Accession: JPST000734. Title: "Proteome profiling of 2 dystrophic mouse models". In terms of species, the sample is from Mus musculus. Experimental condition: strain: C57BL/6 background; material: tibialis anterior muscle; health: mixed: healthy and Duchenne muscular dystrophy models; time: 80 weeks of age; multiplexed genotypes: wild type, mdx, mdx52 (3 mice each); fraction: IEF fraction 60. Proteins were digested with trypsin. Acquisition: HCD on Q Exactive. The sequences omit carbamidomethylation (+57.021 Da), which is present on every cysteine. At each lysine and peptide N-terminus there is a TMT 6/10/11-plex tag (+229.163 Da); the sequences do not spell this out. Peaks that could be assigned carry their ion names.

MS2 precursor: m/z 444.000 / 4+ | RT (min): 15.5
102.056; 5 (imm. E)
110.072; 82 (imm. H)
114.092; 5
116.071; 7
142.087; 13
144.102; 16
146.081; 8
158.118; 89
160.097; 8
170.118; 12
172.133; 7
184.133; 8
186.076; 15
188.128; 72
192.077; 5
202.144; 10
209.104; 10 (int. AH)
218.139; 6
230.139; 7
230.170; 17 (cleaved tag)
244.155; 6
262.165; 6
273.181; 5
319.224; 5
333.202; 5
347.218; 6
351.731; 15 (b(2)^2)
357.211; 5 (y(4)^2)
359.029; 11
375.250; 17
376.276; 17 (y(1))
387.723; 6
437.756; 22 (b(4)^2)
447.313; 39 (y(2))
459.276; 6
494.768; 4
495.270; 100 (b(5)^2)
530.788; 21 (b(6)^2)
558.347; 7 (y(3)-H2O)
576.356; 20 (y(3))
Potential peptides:
1) KDGDDAHEAK (99%)
Modifications: only the fixed ones; Share of listed intensity explained: 50%; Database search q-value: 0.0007; Neutral mass: 1771.971 Da